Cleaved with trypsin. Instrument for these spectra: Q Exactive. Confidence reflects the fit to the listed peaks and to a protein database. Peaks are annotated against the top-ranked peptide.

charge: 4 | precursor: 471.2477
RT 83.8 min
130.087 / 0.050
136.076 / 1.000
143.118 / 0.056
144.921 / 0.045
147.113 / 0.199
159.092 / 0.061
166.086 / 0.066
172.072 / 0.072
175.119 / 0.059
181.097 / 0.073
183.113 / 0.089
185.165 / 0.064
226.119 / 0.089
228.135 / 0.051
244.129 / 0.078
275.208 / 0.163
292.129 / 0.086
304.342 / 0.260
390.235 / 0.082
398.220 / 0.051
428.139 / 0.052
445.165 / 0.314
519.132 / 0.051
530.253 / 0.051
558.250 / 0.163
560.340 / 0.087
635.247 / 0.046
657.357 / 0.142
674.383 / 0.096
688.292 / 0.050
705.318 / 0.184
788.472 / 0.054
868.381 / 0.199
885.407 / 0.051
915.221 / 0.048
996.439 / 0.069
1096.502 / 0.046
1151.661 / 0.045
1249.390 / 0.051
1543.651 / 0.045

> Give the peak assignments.
147.113 (y(1) +K); 275.208 (y(2) +K); 390.235 (y(3) +D); 560.340 (y(5) +GL); 674.383 (y(6) +N); 445.165 (b(3) +C[+57.0215]FH); 558.250 (b(4) +I); 705.318 (b(5) +F); 868.381 (b(6) +Y); 996.439 (b(7) +Q); 130.087 (y(1)-NH3); 657.357 (y(6)-NH3); 530.253 (a(4)); 172.072 (int NG); 228.135 (int QV); 244.129 (int DK); 292.129 (int YQ); 398.220 (int FHI); 136.076 (immonium Y)

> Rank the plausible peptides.
- C[+57.0215]FHIFYQVLNGLDKK | confident